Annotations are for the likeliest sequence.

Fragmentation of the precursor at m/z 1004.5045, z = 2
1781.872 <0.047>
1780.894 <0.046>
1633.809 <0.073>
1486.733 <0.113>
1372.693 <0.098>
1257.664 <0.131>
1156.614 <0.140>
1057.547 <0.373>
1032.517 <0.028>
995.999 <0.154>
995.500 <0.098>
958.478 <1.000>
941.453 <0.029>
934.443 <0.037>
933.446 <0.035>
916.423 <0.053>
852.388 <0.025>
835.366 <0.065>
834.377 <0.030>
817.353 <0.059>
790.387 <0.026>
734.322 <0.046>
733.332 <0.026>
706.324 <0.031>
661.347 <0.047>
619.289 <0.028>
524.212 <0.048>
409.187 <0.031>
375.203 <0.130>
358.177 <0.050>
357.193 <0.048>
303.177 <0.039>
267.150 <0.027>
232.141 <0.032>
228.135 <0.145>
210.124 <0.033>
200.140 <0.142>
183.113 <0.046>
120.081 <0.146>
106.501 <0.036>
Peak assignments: immonium F (120.08); a(2) (200.14); b(2)-18 (210.12); b(2) (228.14); y(2) (232.14); y(3) (303.18); b(3)-18 (357.19); b(3)-17 (358.18); b(3) (375.20); internal FFN (409.19); internal FFND (524.21); b(5)-17 (619.29); y(6) (661.35); b(6)-18 (733.33); b(6)-17 (734.32); y(7) (790.39); b(7)-18 (834.38); b(7)-17 (835.37); b(7) (852.39); b(8)-18 (933.45); b(8)-18 M+1 (934.44); y(9)-17 (941.45); y(9) (958.48); parent-18^2 (995.50); parent-18^2 M+1 (996.00); b(9)-18 (1032.52); y(10) (1057.55); y(11) (1156.61); y(12) (1257.66); y(13) (1372.69); y(14) (1486.73); y(15) (1633.81)
Best match: QVFFNDTVVPAENMLAGR
Chance of being right: 99%
Mods: none; Theoretical neutral mass: 2006.9884 Da; Precursor error: +3.0 ppm; Intensity explained: 91%; Bonds covered: 12 of 17; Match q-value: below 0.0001; Source protein: Butyryl-CoA dehydrogenase (Celly_2543, F0RIL6); Protein positions: 239-256; Species: Cellulophaga lytica

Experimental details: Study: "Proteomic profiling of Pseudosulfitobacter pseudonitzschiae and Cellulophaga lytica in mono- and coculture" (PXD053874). The study's record names Cellulophaga lytica and Pseudosulfitobacter pseudonitzschiae. Cells harvested from RMAR agar plates, lysed in SDS/DTT buffer by sonication, digested using protein aggregation capture on microparticles; nano-LC (nLC1000) Orbitrap Exploris 480 data-dependent MS/MS, label-free quantification with MaxQuant. Conditions of this sample: material: cells from agar colonies; medium: RMAR agar (1.2% agar). Digestion was done with trypsin. Tandem mass spectra were obtained on Orbitrap Exploris 480 by means of HCD fragmentation.